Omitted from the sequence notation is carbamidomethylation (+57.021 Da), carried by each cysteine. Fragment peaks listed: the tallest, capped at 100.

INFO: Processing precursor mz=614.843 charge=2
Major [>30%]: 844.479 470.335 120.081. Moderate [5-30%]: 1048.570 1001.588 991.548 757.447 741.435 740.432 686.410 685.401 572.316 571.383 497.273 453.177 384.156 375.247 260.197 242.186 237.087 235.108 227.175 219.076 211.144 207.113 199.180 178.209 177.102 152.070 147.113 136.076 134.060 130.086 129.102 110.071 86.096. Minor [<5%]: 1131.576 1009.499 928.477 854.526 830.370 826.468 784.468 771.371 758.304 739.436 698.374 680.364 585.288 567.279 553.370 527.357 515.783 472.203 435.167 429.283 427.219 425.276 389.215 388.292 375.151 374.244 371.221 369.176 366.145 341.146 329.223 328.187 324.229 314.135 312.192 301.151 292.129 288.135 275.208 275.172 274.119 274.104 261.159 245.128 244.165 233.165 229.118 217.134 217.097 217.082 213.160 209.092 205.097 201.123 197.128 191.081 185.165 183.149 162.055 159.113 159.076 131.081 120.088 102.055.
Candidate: no confident match

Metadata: The sample material stems from Borreliella burgdorferi. The sample: run type: fraction series; strain: B31-5A4; extract: total proteome, high pH reversed-phase fractionation; fraction: fraction 3.